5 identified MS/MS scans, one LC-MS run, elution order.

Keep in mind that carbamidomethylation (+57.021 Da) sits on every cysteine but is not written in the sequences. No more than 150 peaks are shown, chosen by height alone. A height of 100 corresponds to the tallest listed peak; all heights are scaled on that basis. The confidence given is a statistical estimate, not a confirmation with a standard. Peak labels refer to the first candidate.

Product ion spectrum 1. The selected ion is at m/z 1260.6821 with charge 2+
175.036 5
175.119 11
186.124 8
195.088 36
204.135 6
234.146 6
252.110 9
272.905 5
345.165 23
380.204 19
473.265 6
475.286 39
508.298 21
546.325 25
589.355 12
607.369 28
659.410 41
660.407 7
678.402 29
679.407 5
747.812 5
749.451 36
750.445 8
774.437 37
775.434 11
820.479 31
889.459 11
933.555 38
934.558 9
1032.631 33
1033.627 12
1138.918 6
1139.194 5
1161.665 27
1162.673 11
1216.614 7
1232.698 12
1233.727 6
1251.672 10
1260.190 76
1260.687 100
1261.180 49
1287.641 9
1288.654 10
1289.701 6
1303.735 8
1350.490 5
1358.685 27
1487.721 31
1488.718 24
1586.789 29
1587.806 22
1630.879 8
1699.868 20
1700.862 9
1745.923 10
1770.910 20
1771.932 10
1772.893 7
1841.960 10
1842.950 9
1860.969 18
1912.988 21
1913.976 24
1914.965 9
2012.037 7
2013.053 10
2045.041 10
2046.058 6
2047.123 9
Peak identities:
| m/z | ion |
|---|---|
| 186.124 | internal GK |
| 195.088 | b2 |
| 234.146 | y2 |
| 252.110 | b3 |
| 380.204 | b4 |
| 475.286 | y5 |
| 508.298 | b5 |
| 546.325 | y6 |
| 589.355 | b6-H2O |
| 607.369 | b6 |
| 659.410 | y7 |
| 678.402 | b7 |
| 679.407 | b7 M+1 |
| 749.451 | b8 |
| 774.437 | y8 |
| 775.434 | y8 M+1 |
| 820.479 | b9 |
| 889.459 | y9 |
| 933.555 | b10 |
| 934.558 | b10 M+1 |
| 1032.631 | b11 |
| 1033.627 | b11 M+1 |
| 1161.665 | b12 |
| 1162.673 | b12 M+1 |
| 1216.614 | y12 |
| 1232.698 | b13 |
| 1251.672 | p-NH3^2+ |
| 1287.641 | y13 |
| 1288.654 | y13 M+1 |
| 1303.735 | b14 |
| 1358.685 | y14 |
| 1487.721 | y15 |
| 1488.718 | y15 M+1 |
| 1586.789 | y16 |
| 1630.879 | b17 |
| 1699.868 | y17 |
| 1700.862 | y17 M+1 |
| 1745.923 | b18 |
| 1770.910 | y18 |
| 1841.960 | y19 |
| 1842.950 | y19 M+1 |
| 1860.969 | b19 |
| 1912.988 | y20 |
| 1913.976 | y20 M+1 |
| 1914.965 | y20 M+2 |
| 2012.037 | y21 |
| 2013.053 | y21 M+1 |
| 2045.041 | b21 |
| 2046.058 | b21 M+1 |
Peptide call: GHGKKVAAALVEAANNVDDLAGALSK isolated at M+1
Match probability: 0.99
Runners-up: -
Formula: C108H183N33O36
Bonds covered: 19 of 25

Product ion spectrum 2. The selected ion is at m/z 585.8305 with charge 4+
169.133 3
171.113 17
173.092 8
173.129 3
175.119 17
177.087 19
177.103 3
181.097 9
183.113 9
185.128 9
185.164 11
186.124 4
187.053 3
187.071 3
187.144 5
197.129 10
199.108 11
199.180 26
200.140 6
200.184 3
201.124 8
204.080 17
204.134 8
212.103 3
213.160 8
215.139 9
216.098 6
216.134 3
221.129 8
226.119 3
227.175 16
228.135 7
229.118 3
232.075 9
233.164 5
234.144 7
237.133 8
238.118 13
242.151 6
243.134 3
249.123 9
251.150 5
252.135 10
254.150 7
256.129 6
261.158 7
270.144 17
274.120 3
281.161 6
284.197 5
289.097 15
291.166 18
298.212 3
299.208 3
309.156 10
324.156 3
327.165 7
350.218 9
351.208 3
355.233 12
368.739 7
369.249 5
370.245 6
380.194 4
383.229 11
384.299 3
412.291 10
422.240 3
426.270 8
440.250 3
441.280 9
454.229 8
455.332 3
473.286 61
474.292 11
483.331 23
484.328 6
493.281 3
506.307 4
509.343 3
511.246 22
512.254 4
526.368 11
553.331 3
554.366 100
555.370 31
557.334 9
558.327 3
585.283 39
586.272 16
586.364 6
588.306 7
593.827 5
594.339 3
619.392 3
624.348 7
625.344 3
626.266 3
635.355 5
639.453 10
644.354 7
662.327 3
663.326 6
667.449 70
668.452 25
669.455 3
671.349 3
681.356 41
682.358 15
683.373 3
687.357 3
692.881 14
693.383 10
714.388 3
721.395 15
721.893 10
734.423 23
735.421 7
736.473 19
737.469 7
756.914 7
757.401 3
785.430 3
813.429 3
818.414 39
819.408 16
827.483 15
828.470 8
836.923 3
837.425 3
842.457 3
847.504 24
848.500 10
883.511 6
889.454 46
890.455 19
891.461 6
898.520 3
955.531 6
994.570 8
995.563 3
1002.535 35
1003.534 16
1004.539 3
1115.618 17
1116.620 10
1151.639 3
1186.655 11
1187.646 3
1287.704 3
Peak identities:
| m/z | ion |
|---|---|
| 171.113 | internal GL |
| 173.092 | internal TA |
| 181.097 | internal PT-H2O |
| 185.128 | internal IA |
| 186.124 | b2 |
| 199.108 | internal PT |
| 199.180 | internal LI-CO |
| 200.184 | internal LI-CO M+1 |
| 204.080 | internal CA-CO |
| 216.134 | y2-H2O |
| 226.119 | internal AGP |
| 227.175 | internal LI |
| 228.135 | internal GIG |
| 232.075 | internal CA |
| 233.164 | b5-H2O^2+ |
| 234.144 | y2 |
| 252.135 | internal PTA-H2O |
| 256.129 | y5^2+ |
| 270.144 | internal PTA |
| 274.120 | internal IC |
| 284.197 | internal GLI |
| 289.097 | internal CAG |
| 291.166 | y3 |
| 298.212 | internal LIA |
| 299.208 | b3 |
| 327.165 | internal AGPT |
| 355.233 | internal GLIA |
| 369.249 | internal LIAA |
| 383.229 | internal PTAL |
| 384.299 | a4 |
| 412.291 | b4 |
| 454.229 | y4 |
| 455.332 | a5 |
| 483.331 | b5 |
| 511.246 | y5 |
| 512.254 | y5 M+1 |
| 526.368 | a6 |
| 554.366 | b6 |
| 555.370 | b6 M+1 |
| 593.827 | y12^2+ |
| 635.355 | y13-H2O^2+ |
| 639.453 | a7 |
| 644.354 | y13^2+ |
| 667.449 | b7 |
| 668.452 | b7 M+1 |
| 669.455 | b7 M+2 |
| 681.356 | y7 |
| 682.358 | y7 M+1 |
| 692.881 | y14^2+ |
| 693.383 | y14^2+ M+1 |
| 721.395 | y15^2+ |
| 721.893 | y15^2+ M+1 |
| 756.914 | y16^2+ |
| 818.414 | y8 |
| 827.483 | b8 |
| 836.923 | y17^2+ |
| 837.425 | y17^2+ M+1 |
| 889.454 | y9 |
| 890.455 | y9 M+1 |
| 891.461 | y9 M+2 |
| 898.520 | b9 |
| 955.531 | b10 |
| 1002.535 | y10 |
| 1003.534 | y10 M+1 |
| 1004.539 | y10 M+2 |
| 1115.618 | y11 |
| 1116.620 | y11 M+1 |
| 1186.655 | y12 |
| 1287.704 | y13 |
Peptide call: KGLIAAICAGPTALLAHGIGYGSK isolated at M+1
Match probability: 0.99
Runners-up: -
Formula: C105H175N29O29S
Bonds covered: 20 of 23
Taxon: Taeniopygia guttata

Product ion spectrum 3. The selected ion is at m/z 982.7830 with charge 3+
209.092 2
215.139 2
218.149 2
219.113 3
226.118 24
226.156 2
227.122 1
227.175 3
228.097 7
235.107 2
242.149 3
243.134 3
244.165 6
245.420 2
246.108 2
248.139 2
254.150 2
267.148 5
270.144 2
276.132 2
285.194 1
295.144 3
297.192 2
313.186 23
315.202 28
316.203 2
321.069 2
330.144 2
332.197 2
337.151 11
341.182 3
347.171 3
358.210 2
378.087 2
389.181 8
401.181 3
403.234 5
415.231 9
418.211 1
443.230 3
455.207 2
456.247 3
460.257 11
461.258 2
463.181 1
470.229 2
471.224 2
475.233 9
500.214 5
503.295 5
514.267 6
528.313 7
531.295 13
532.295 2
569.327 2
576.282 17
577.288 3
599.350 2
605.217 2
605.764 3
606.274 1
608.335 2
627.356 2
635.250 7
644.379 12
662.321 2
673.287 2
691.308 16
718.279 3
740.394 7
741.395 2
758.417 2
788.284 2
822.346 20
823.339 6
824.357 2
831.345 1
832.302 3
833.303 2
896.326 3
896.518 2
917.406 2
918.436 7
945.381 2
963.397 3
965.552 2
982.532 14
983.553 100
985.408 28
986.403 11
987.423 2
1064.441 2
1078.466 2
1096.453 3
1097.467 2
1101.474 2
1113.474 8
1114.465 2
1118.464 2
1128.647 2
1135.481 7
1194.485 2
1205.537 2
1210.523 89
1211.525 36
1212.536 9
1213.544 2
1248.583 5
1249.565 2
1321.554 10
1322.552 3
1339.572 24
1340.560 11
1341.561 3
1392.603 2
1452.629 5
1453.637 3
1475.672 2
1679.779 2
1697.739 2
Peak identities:
| m/z | ion |
|---|---|
| 215.139 | internal TI |
| 218.149 | y2 |
| 219.113 | internal FA |
| 226.118 | internal PQ |
| 227.122 | internal PQ M+1 |
| 228.097 | internal SGT-H2O |
| 242.149 | internal LQ |
| 243.134 | internal IE |
| 246.108 | internal SGT |
| 248.139 | internal QF-CO |
| 276.132 | internal QF |
| 285.194 | a3 |
| 297.192 | y3-H2O |
| 313.186 | b3 |
| 315.202 | y3 |
| 316.203 | y3 M+1 |
| 321.069 | internal CC |
| 332.197 | internal FAL |
| 337.151 | y6-H2O^2+ |
| 347.171 | internal QFA |
| 378.087 | internal CCG |
| 389.181 | internal PQY |
| 443.230 | b4-NH3 |
| 460.257 | b4 |
| 461.258 | b4 M+1 |
| 475.233 | y4 |
| 503.295 | a5 |
| 514.267 | b5-NH3 |
| 531.295 | b5 |
| 532.295 | b5 M+1 |
| 576.282 | y5 |
| 577.288 | y5 M+1 |
| 605.764 | y10^2+ |
| 627.356 | b6-NH3 |
| 635.250 | internal PQYMD |
| 644.379 | b6 |
| 673.287 | y6-H2O |
| 691.308 | y6 |
| 740.394 | b7-H2O |
| 741.395 | b7-H2O M+1 |
| 758.417 | b7 |
| 822.346 | y7 |
| 918.436 | b8 |
| 985.408 | y8 |
| 986.403 | y8 M+1 |
| 1078.466 | b9 |
| 1096.453 | y9-NH3 |
| 1113.474 | y9 |
| 1118.464 | b10-NH3 |
| 1135.481 | b10 |
| 1210.523 | y10 |
| 1211.525 | y10 M+1 |
| 1212.536 | y10 M+2 |
| 1213.544 | y10 M+3 |
| 1248.583 | b11 |
| 1321.554 | y11-H2O |
| 1322.552 | y11-H2O M+1 |
| 1339.572 | y11 |
| 1452.629 | y12 |
| 1453.637 | y12 M+1 |
| 1475.672 | b14-H2O |
| 1697.739 | y15 |
Peptide call: ALQFALNCCGLSGTIEPQYMDTCPAK isolated at M+1
Match probability: 0.99
Runners-up: -
Formula: C125H197N33O41S4
Bonds covered: 20 of 25

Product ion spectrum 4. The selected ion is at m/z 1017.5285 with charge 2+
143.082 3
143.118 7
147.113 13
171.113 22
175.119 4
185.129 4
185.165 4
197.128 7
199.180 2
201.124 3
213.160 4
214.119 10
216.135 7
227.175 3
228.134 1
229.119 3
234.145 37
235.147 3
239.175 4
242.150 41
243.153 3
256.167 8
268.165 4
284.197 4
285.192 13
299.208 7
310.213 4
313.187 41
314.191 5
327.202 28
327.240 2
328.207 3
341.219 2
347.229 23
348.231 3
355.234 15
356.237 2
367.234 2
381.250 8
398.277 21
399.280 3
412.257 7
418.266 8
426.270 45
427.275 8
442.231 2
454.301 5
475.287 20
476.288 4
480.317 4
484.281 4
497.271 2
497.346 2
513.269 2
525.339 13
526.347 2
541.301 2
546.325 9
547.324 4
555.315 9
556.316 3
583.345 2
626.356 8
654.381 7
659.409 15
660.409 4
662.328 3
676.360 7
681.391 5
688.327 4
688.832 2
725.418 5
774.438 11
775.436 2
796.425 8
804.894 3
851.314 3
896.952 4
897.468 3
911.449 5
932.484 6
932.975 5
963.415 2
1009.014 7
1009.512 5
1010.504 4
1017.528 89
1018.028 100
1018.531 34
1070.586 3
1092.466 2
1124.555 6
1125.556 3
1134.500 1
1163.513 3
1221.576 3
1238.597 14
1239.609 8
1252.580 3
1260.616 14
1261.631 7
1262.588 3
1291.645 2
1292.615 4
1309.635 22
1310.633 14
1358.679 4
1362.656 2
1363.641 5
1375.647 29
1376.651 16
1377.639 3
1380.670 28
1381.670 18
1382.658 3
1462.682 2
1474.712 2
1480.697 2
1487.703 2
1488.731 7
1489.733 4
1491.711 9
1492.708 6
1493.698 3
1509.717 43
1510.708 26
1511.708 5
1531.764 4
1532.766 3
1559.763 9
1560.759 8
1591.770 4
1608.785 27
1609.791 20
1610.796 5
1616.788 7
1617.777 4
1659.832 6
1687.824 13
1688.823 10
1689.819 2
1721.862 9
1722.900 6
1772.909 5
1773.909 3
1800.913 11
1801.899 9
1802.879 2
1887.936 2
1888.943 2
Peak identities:
| m/z | ion |
|---|---|
| 143.082 | internal AA |
| 143.118 | a2 |
| 147.113 | y1 |
| 171.113 | b2 |
| 185.129 | internal AL |
| 185.165 | internal LV-CO |
| 201.124 | internal LS |
| 213.160 | internal LV |
| 214.119 | internal NV |
| 216.135 | y2-H2O |
| 229.119 | internal VE |
| 234.145 | y2 |
| 235.147 | y2 M+1 |
| 242.150 | b3 |
| 243.153 | b3 M+1 |
| 256.167 | internal AAL |
| 284.197 | internal ALV |
| 285.192 | a4 |
| 313.187 | b4 |
| 314.191 | b4 M+1 |
| 327.202 | internal AAAL |
| 328.207 | internal AAAL M+1 |
| 347.229 | y3 |
| 348.231 | y3 M+1 |
| 355.234 | internal AALV |
| 356.237 | internal AALV M+1 |
| 398.277 | a5 |
| 399.280 | a5 M+1 |
| 418.266 | y4 |
| 426.270 | b5 |
| 427.275 | b5 M+1 |
| 475.287 | y5 |
| 476.288 | y5 M+1 |
| 497.346 | a6 |
| 525.339 | b6 |
| 526.347 | b6 M+1 |
| 546.325 | y6 |
| 547.324 | y6 M+1 |
| 654.381 | b7 |
| 659.409 | y7 |
| 660.409 | y7 M+1 |
| 725.418 | b8 |
| 774.438 | y8 |
| 775.436 | y8 M+1 |
| 804.894 | y16^2+ |
| 896.952 | y18^2+ |
| 911.449 | y9 |
| 1009.014 | p-NH3^2+ |
| 1009.512 | p-NH3^2+ M+1 |
| 1017.528 | p^2+ |
| 1018.028 | p^2+ M+1 |
| 1018.531 | p^2+ M+2 |
| 1124.555 | y11 |
| 1125.556 | y11 M+1 |
| 1221.576 | y12-NH3 |
| 1238.597 | y12 |
| 1239.609 | y12 M+1 |
| 1260.616 | b13 |
| 1292.615 | y13-NH3 |
| 1309.635 | y13 |
| 1310.633 | y13 M+1 |
| 1362.656 | y14-H2O |
| 1363.641 | y14-NH3 |
| 1375.647 | b14 |
| 1376.651 | b14 M+1 |
| 1380.670 | y14 |
| 1381.670 | y14 M+1 |
| 1488.731 | b15 |
| 1489.733 | b15 M+1 |
| 1491.711 | y15-H2O |
| 1492.708 | y15-H2O M+1 |
| 1493.698 | y15-H2O M+2 |
| 1509.717 | y15 |
| 1510.708 | y15 M+1 |
| 1511.708 | y15 M+2 |
| 1531.764 | a16 |
| 1532.766 | a16 M+1 |
| 1559.763 | b16 |
| 1560.759 | b16 M+1 |
| 1591.770 | y16-NH3 |
| 1608.785 | y16 |
| 1609.791 | y16 M+1 |
| 1610.796 | y16 M+2 |
| 1616.788 | b17 |
| 1659.832 | a18 |
| 1687.824 | b18 |
| 1688.823 | b18 M+1 |
| 1689.819 | b18 M+2 |
| 1721.862 | y17 |
| 1772.909 | a19 |
| 1773.909 | a19 M+1 |
| 1800.913 | b19 |
| 1887.936 | b20 |
| 1888.943 | b20 M+1 |
Peptide call: VAAALVEAANNVDDLAGALSK and a sodium ion in place of a proton (+21.982 Da), position not fixed by the fragments
Match probability: 0.90
Runners-up: -

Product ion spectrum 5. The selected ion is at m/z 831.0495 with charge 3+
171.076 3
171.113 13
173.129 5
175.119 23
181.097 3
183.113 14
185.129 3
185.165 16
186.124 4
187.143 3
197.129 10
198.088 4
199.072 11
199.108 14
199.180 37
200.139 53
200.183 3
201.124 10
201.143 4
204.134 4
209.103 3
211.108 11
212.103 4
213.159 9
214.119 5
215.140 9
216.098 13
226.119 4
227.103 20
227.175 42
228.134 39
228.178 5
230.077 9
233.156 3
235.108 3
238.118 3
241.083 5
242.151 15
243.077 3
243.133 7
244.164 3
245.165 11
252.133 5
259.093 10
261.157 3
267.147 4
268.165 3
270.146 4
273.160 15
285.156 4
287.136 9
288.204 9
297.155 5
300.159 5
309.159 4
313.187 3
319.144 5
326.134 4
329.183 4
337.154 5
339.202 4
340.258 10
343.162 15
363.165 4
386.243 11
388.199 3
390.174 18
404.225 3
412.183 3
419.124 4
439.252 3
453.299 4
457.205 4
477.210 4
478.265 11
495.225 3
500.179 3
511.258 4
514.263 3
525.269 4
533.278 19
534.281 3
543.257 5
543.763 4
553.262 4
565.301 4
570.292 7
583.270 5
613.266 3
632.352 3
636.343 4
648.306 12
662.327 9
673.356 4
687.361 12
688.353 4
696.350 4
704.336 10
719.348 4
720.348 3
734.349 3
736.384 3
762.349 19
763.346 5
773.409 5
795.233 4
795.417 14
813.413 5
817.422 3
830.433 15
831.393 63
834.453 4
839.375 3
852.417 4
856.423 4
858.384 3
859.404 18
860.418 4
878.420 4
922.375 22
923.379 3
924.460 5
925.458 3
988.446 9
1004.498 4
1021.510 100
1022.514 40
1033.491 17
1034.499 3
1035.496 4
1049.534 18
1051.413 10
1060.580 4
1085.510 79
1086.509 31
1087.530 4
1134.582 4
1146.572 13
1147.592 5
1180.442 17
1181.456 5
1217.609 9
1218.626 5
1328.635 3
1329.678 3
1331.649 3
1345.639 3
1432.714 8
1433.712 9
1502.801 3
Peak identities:
| m/z | ion |
|---|---|
| 175.119 | y1 |
| 261.157 | a2 |
| 419.124 | internal CEE |
| 511.258 | y8-CH4SO^2+ |
| 533.278 | b4 |
| 534.281 | b4 M+1 |
| 543.257 | y8^2+ |
| 543.763 | y8^2+ M+1 |
| 583.270 | y4 |
| 632.352 | y5-CH4SO |
| 648.306 | b5 |
| 696.350 | y5 |
| 734.349 | a6 |
| 762.349 | b6 |
| 763.346 | b6 M+1 |
| 795.417 | y6-CH4SO |
| 859.404 | y6 |
| 922.375 | b7 |
| 923.379 | b7 M+1 |
| 924.460 | y7-CH4SO |
| 925.458 | y7-CH4SO M+1 |
| 988.446 | y7 |
| 1021.510 | y8-CH4SO |
| 1022.514 | y8-CH4SO M+1 |
| 1051.413 | b8 |
| 1085.510 | y8 |
| 1086.509 | y8 M+1 |
Peptide call: [+42.0106]-VFIMDNCEELIPEYLNFM[+15.9949]R
Match probability: 0.90
Runners-up: -
Formula: C111H167N25O34S3
Bonds covered: 11 of 18
Taxon: Taeniopygia guttata

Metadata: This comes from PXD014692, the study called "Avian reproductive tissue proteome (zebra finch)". Species of origin: Taeniopygia guttata. The digestion used trypsin. The mass spectrometer used was Q Exactive, with HCD as the fragmentation method.